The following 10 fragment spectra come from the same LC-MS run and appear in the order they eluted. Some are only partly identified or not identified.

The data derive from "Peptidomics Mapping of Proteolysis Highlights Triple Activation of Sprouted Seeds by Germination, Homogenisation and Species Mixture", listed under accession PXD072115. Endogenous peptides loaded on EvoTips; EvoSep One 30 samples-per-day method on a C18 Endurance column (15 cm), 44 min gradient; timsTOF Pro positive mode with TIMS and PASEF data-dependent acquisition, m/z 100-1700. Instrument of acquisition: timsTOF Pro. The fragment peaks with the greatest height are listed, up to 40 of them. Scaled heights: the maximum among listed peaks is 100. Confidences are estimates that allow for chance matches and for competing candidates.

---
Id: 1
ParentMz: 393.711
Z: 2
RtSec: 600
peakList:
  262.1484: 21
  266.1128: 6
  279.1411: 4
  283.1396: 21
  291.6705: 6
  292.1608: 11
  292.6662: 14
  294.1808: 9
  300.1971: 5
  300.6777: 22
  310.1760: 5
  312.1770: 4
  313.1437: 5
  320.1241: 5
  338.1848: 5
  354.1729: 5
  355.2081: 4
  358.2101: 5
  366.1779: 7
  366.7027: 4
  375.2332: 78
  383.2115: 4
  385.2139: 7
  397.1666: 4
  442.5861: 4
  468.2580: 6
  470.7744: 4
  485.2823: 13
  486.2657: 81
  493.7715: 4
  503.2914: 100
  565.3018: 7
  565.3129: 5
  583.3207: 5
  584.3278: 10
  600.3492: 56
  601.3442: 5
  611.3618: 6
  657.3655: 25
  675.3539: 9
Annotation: 262.1484 -> y2 +SR, 375.2332 -> y3 +I, 503.2914 -> y4 +Q, 600.3492 -> y5 +P, 300.6777 -> y5++, 657.3655 -> y6 +G, 358.2101 -> y3-NH3, 485.2823 -> y4-H2O, 486.2657 -> y4-NH3, 583.3207 -> y5-NH3, 291.6705 -> y5-H2O++, 292.1608 -> y5-NH3++, 266.1128 -> b3-H2O, 283.1396 -> GPQ internal
Possible peptides:
* EGPQISR [0.99]
Intensity explained: 75%
Cleavage: one end was not made by the enzyme
Order not shown by the fragments: S6-R7

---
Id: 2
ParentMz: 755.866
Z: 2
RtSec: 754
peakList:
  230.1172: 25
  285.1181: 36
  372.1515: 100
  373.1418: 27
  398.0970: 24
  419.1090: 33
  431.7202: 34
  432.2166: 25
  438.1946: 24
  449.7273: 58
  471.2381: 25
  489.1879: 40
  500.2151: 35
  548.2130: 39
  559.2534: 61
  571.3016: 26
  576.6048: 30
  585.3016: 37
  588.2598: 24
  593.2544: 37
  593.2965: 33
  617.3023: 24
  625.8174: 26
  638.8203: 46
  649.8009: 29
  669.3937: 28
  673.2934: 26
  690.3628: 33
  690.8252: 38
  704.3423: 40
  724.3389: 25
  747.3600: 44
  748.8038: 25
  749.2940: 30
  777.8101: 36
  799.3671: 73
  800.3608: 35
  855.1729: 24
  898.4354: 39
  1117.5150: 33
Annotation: 799.3671 -> y7, 898.4354 -> y8 +V, 449.7273 -> y8++, 372.1515 -> b3 +NEQ, 500.2151 -> b5 +AG, 638.8203 -> b12++, 588.2598 -> y5-NH3, 724.3389 -> y6-H2O, 625.8174 -> y12-NH3++, 747.3600 -> precursor-NH3++
Possible peptides:
* NEQAGIVGHRDVTD [0.85]
Intensity explained: 33%
Cleavage: one end was not made by the enzyme
Order not shown by the fragments: N1-Q3, A4-G5, G8-V12, T13-D14

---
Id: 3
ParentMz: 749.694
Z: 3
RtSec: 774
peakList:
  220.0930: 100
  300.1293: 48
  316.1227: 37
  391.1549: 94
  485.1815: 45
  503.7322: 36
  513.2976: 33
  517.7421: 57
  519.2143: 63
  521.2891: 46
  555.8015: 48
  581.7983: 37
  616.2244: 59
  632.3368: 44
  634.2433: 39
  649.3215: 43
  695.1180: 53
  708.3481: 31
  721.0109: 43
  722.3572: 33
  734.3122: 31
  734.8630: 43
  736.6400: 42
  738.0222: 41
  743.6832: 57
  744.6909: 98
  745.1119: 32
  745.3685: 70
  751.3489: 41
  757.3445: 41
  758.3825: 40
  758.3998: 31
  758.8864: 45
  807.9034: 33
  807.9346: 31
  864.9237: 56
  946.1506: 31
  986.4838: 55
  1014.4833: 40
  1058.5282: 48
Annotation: 220.0930 -> y2 +SN, 391.1549 -> y5 +GGG, 519.2143 -> y6 +Q, 634.2433 -> y7 +D, 521.2891 -> b9++, 864.9237 -> b16++, 1014.4833 -> b20++, 316.1227 -> y4-H2O, 616.2244 -> y7-H2O, 555.8015 -> b10-H2O++, 743.6832 -> precursor-H2O+++, 300.1293 -> GNQ internal
Possible peptides:
* VKKPIENMTSSGNQVDQGGGSN [0.60]

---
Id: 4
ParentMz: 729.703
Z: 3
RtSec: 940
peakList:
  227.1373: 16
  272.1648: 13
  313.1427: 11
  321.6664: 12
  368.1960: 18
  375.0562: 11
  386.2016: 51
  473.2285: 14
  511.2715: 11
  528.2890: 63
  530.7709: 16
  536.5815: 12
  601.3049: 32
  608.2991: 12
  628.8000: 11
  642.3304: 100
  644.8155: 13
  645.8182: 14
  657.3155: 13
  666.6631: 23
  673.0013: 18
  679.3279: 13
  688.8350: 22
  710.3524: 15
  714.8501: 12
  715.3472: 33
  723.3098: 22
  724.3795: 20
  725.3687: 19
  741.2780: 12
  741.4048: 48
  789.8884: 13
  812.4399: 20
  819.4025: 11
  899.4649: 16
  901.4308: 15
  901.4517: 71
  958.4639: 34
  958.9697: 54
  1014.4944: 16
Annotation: 528.2890 -> y4, 642.3304 -> y5 +N, 321.6664 -> y5++, 741.4048 -> y6 +V, 812.4399 -> y7 +A, 899.4649 -> y8 +S, 901.4517 -> y15++, 958.4639 -> y16++ +N, 272.1648 -> b3 +TAV, 386.2016 -> b4 +N, 644.8155 -> b11++, 511.2715 -> y4-NH3, 724.3795 -> y6-NH3, 368.1960 -> b4-H2O, 679.3279 -> b12-H2O++, 714.8501 -> b13-H2O++, 715.3472 -> b13-NH3++, 958.9697 -> y16++ M+1
Possible peptides:
* TAVNPQQRYETSAVNPQQR [0.90]
Intensity explained: 63%
Cleavage: one end was not made by the enzyme
Order not shown by the fragments: T1-V3, P5-T11, P16-R19

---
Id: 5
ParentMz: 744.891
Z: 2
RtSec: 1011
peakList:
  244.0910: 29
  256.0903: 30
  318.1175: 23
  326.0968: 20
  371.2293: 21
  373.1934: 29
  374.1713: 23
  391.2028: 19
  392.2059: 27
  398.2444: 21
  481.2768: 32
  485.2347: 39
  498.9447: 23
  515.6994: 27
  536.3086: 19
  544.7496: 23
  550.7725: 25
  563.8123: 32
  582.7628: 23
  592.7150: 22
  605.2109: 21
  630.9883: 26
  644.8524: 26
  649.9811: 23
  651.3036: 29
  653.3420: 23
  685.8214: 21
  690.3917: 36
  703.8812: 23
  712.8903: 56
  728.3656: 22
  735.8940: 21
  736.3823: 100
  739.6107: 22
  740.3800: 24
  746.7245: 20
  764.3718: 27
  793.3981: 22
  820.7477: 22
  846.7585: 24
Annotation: no ion series assigned
Possible peptides: unidentified

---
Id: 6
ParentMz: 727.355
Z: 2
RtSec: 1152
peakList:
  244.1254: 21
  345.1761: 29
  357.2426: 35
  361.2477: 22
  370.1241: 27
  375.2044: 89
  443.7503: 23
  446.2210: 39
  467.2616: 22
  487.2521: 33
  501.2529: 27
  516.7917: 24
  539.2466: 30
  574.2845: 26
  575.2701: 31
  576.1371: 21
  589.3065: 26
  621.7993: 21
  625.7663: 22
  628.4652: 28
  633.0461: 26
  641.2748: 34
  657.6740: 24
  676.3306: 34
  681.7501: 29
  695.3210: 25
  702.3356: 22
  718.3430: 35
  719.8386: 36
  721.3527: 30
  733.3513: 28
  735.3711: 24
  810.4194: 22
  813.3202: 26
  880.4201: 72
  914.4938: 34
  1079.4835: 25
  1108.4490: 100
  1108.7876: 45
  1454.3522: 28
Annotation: 375.2044 -> y3 +PMK, 589.3065 -> y5 +DV, 676.3306 -> y6 +S, 733.3513 -> y7 +G, 880.4201 -> y8 +F, 244.1254 -> b2 +DK, 345.1761 -> b3 +T, 446.2210 -> b4 +T, 574.2845 -> b5 +Q, 721.3527 -> b6 +F, 1079.4835 -> b10, 718.3430 -> precursor-H2O++
Possible peptides:
* DKTTQFGSDVPMK [0.99]
Intensity explained: 35%
Cleavage: one end was not made by the enzyme
Order not shown by the fragments: D1-K2, D9-V10, P11-K13

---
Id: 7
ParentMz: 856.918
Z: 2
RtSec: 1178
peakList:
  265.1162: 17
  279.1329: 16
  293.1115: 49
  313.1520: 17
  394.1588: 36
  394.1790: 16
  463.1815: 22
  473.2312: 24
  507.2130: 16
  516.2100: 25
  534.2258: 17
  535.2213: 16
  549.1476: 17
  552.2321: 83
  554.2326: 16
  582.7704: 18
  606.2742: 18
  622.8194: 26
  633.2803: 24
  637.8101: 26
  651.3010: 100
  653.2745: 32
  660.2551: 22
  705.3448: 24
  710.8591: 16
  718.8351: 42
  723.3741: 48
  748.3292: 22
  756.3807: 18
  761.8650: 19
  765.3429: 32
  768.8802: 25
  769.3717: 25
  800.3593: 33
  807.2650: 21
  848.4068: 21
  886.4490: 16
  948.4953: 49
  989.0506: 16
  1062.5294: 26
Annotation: 723.3741 -> y6, 948.4953 -> y8 +PQ, 1062.5294 -> y9 +N, 710.8591 -> y13++, 293.1115 -> b2 +YE, 394.1588 -> b3 +T, 552.2321 -> b5 +SA, 651.3010 -> b6 +V, 765.3429 -> b7 +N, 637.8101 -> b11++, 768.8802 -> b13++ +YV, 463.1815 -> b4-H2O, 534.2258 -> b5-H2O, 633.2803 -> b6-H2O, 748.3292 -> b7-NH3, 265.1162 -> a2, 848.4068 -> precursor-NH3++
Possible peptides:
* YETSAVNPQQRYVTG [0.99]
Intensity explained: 55%
Cleavage: one end was not made by the enzyme
Order not shown by the fragments: Y1-E2, S4-A5, P8-Q9, Q10-R11, Y12-V13, T14-G15

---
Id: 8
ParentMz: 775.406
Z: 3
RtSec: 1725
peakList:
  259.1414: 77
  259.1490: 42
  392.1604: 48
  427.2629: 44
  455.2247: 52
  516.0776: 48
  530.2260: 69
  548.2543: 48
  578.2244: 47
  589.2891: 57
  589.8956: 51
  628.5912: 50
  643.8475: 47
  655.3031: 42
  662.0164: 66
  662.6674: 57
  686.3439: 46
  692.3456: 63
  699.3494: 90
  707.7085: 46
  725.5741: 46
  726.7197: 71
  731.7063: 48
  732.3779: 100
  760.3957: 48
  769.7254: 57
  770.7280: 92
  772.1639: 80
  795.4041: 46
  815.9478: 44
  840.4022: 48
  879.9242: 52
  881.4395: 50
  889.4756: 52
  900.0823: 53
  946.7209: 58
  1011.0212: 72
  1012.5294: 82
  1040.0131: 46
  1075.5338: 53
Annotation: 815.9478 -> y14++, 889.4756 -> y15++ +F, 1011.0212 -> y17++ +NE, 530.2260 -> b5-NH3, 769.7254 -> precursor-NH3+++
Possible peptides:
* FGVNEFVNPKEHDKPVQQVI [0.60]

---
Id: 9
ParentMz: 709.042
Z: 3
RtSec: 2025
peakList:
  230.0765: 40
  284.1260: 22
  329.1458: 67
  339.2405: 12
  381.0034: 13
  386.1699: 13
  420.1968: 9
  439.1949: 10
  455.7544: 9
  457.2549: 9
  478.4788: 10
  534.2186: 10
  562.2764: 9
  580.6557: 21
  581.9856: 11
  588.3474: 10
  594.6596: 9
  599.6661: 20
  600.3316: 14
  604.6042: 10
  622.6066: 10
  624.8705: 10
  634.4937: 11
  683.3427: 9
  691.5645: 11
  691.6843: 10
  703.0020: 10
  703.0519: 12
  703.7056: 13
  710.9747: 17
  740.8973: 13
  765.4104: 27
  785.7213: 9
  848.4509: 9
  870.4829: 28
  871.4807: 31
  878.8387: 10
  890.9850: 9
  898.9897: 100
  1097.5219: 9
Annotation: 765.4104 -> y14++, 870.4829 -> y16++ +PL, 898.9897 -> y17++ +G, 599.6661 -> y17+++, 230.0765 -> b2 +ND, 329.1458 -> b3 +V, 386.1699 -> b4 +G
Possible peptides:
* NDVGPLDDEGVTRVGLLDIK [0.60]

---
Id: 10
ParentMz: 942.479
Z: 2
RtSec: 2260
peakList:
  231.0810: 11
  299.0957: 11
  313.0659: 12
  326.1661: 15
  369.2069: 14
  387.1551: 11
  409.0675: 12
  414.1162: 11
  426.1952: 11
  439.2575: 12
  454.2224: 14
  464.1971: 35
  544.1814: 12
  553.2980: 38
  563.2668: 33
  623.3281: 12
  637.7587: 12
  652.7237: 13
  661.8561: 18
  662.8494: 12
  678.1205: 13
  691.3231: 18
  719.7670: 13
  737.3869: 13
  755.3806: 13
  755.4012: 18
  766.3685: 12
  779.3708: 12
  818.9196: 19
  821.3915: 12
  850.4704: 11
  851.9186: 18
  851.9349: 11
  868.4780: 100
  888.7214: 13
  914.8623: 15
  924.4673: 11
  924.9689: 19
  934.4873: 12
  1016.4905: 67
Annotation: 464.1971 -> y4, 563.2668 -> y5 +V, 691.3231 -> y6 +Q, 1016.4905 -> y9 +PDL, 369.2069 -> b4, 755.4012 -> b8, 868.4780 -> b9 +I, 737.3869 -> b8-H2O, 850.4704 -> b9-H2O, 439.2575 -> IPDL internal, 553.2980 -> PDLQV internal
Possible peptides:
* PGLTIGDTIPDLQVDTTQ [0.90]
Intensity explained: 49%
Cleavage: one end was not made by the enzyme
Order not shown by the fragments: P1-T4, I5-T8, P10-L12, D15-Q18